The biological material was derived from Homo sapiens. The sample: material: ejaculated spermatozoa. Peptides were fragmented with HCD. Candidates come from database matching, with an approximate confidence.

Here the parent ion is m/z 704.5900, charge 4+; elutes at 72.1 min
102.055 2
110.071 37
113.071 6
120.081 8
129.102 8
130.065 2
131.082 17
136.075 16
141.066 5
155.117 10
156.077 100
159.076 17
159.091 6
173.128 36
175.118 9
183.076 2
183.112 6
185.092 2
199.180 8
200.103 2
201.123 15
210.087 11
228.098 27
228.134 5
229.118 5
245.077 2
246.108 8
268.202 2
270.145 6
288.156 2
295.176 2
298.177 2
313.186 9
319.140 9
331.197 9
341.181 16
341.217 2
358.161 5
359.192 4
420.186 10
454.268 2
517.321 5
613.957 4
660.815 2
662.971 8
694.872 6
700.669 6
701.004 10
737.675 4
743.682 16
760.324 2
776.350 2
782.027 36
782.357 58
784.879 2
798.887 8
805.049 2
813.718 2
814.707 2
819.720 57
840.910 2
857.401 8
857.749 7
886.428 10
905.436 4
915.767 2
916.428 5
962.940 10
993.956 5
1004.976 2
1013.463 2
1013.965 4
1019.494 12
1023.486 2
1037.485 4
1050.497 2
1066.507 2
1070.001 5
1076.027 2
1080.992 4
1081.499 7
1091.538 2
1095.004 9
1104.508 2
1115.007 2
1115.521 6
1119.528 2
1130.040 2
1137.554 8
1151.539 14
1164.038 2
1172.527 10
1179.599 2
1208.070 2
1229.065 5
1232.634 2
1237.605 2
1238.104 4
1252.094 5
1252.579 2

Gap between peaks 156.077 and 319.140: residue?
The observed gap, 163.063, agrees with the residue mass of tyrosine (Y), 163.063.

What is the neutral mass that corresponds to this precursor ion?
Applying (m/z − 1.00728) × 4 yields 2814.331 Da.

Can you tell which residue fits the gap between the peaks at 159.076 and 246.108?
Observed difference: 87.032. Matching residue: serine (S). Residue mass: 87.032.

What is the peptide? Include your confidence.
ASSIIDELFQDRFFTREPQDTYH (confidence 99%)

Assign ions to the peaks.
- y1, 156.077
- y2, 319.140
- y3, 420.186
- y6, 760.324
- y12^2, 798.887
- y14^3, 613.957
- y15^2, 993.956
- y15^3, 662.971
- y16^2, 1050.497
- y16^3, 700.669
- y17^2, 1115.007
- y17^3, 743.682
- y18^2, 1172.527
- y18^3, 782.027
- y19^2, 1229.065
- y19^3, 819.720
- y21^3, 886.428
- b2, 159.076
- b3, 246.108
- b4, 359.192
- b2-H2O, 141.066
- b3-H2O, 228.098
- b4-H2O, 341.181
- b5-H2O, 454.268
- b17-H2O^2, 1019.494
- a2, 131.082
- a4, 331.197
- SI-CO internal, 173.128
- SI-H2O internal, 183.112
- SI internal, 201.123
- ID internal, 229.118
- DE internal, 245.077
- SSI-H2O internal, 270.145
- SSI internal, 288.156
- IDE internal, 358.161
- imm E, 102.055
- imm H, 110.071
- imm F, 120.081
- imm Y, 136.075
- y16^3 M+1, 701.004
- y18^3 M+1, 782.357

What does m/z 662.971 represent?
Peak m/z 662.971 -> y15^3: the last 15 residues (FQDRFFTREPQDTYH), charge 3+.